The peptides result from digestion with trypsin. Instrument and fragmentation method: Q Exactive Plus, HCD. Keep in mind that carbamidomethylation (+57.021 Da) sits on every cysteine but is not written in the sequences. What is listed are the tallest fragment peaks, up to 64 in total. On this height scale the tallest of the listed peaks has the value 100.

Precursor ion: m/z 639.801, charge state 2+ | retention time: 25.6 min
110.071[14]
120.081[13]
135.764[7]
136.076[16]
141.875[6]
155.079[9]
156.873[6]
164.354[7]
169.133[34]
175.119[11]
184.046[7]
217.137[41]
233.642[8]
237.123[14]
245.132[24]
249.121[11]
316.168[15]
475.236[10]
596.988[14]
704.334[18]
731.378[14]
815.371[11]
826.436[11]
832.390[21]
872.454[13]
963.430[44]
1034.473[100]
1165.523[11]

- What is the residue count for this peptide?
  11 residues long.

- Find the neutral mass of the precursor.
  The neutral mass is 1277.587 Da, from (m/z − 1.00728) × 2.

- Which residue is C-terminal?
  That is aspartate (D).

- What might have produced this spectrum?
    LMAMQRPGPYD (confidence 0.99)

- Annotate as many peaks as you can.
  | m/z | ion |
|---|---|
| 136.076 | immonium Y |
| 155.079 | internal PG |
| 217.137 | a_2 |
| 245.132 | b_2 |
| 316.168 | b_3 |
| 704.334 | y_6 |
| 731.378 | b_6 |
| 815.371 | y_7-17 |
| 832.390 | y_7 |
| 963.430 | y_8 |
| 1034.473 | y_9 |
| 1165.523 | y_10 |

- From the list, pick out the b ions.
  b2, b3 and b6.

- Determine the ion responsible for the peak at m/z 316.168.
  For m/z 316.168, the assignment is b_3: the first 3 residues (LMA), charge 1+.